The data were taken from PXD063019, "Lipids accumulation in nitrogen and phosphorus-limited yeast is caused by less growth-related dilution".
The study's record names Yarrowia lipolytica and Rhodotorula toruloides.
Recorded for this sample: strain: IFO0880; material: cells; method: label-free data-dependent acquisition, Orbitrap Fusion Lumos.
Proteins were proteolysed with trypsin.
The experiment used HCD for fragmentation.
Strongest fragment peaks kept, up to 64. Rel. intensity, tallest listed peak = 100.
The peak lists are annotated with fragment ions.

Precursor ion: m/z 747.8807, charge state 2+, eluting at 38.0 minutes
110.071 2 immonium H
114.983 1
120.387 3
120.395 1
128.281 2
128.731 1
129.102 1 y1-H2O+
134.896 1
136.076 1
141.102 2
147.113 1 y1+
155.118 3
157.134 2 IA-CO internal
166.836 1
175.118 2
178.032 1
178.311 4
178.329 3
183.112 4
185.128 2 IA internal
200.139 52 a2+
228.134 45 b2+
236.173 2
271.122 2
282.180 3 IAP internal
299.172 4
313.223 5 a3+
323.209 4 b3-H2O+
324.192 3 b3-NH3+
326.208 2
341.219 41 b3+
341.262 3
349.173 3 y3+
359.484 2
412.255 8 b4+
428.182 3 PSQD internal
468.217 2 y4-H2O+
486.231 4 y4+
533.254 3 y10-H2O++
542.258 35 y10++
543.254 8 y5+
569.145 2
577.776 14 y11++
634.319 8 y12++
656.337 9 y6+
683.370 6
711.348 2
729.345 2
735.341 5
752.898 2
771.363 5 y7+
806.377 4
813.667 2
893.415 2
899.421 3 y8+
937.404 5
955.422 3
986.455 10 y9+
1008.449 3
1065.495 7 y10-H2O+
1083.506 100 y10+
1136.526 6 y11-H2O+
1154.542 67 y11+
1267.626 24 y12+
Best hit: NLIAPSQDLGHSDK 99%
Explained intensity: 86%; Backbone bonds with an ion: 11 of 13; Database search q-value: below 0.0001; Observed mass: 1493.747 Da; Order not shown by the fragments: N1-L2, S12-D13